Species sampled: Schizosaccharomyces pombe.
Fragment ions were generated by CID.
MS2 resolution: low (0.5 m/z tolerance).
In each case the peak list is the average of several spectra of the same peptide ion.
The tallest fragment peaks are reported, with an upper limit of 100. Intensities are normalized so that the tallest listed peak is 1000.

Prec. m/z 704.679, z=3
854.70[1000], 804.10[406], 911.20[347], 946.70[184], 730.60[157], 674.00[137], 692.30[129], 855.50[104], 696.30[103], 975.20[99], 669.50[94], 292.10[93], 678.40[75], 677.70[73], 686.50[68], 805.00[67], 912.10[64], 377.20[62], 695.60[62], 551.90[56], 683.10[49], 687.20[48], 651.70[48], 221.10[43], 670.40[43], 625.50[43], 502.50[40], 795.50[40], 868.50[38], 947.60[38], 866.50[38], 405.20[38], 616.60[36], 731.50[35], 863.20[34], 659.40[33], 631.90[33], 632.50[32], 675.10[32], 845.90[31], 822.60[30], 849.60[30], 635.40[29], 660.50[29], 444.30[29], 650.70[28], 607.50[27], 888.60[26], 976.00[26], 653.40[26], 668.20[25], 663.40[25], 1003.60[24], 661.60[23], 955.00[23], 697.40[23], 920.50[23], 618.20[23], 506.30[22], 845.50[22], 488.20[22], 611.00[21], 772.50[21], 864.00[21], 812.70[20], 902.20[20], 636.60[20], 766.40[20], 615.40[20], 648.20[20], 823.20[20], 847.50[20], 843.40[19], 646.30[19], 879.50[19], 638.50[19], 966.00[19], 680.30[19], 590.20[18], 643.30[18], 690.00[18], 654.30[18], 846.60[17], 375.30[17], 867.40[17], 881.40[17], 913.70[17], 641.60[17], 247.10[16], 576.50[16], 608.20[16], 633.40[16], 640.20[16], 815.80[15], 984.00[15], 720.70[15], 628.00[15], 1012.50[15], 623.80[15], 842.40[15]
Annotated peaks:
696.30	y6+
866.50	y8+
1003.60	y9+
551.90	y10++
674.00	y12++
730.60	y13++
804.10	y14++
854.70	y15++
911.20	y16++
946.70	y17++
975.20	y18++
221.10	b2+
292.10	b3+
405.20	b4+
506.30	b5+
653.40	b6+
766.40	b7+
697.40	y6+ M+1
867.40	y8+ M+1
Best candidate: YGAITFLDEVHAVGM(ox)YGPR 0.99
PTMs: oxidation on M15; Molecular formula: C96H142N24O28S; Matched intensity: 53%; Cleavages seen: 11 of 18; Protein: 5-aminolevulinate synthase, mitochondrial (hem1, O14092); Species: Schizosaccharomyces pombe; Order not fixed by the main ion series: D8-E9, A12-V13, G14-R19